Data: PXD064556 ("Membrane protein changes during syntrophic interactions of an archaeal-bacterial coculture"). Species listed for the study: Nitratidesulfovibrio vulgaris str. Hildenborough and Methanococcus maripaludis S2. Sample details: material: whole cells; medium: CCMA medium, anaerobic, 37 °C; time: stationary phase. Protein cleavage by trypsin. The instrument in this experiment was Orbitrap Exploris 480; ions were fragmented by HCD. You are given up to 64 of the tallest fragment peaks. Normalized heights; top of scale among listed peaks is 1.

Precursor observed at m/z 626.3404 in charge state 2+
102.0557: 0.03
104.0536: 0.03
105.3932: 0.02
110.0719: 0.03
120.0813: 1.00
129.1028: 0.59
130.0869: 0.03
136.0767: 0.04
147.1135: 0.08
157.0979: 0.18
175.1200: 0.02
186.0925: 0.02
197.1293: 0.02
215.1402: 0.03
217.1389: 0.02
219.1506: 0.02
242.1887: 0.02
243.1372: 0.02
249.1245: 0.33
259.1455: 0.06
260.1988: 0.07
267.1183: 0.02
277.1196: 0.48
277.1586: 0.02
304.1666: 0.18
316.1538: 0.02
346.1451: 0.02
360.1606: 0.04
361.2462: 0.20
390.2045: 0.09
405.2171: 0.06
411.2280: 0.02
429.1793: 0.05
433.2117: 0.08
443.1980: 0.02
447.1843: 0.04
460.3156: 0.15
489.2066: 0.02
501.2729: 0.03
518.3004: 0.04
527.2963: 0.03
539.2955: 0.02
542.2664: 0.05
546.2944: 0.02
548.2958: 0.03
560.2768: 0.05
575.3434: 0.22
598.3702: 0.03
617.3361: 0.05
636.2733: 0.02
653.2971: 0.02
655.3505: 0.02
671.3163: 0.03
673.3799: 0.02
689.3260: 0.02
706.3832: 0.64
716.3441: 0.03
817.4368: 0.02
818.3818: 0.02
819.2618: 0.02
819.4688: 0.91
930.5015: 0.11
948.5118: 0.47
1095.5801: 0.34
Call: GVFELMDVTLK
Estimated confidence: very strong
PTMs: none
Formula: C57H94N12O17S
Calculated mass: 1250.6581 Da
Mass error: +6.5 ppm
Explained intensity: 89%
Protein: CBS domain (MMP0908, Q6LYT0)
Residues: 60-70
Organism: Methanococcus maripaludis
Order taken from the database: G1-V2
What each peak is:
147.1135: y1
260.1988: y2
361.2462: y3
460.3156: y4
575.3434: y5
706.3832: y6
819.4688: y7
948.5118: y8
1095.5801: y9
548.2958: y9++
157.0979: b2
304.1666: b3
433.2117: b4
546.2944: b5
130.0869: y1-NH3
242.1887: y2-H2O
930.5015: y8-H2O
129.1028: a2
405.2171: a4
518.3004: a5
617.3361: prec-H2O++
197.1293: int. TL-H2O
215.1402: int. TL
243.1372: int. EL
249.1245: int. FE-CO
277.1196: int. FE
316.1538: int. DVT
346.1451: int. MDV
360.1606: int. LMD
390.2045: int. FEL
489.2066: int. ELMD
102.0557: imm E
104.0536: imm M
120.0813: imm F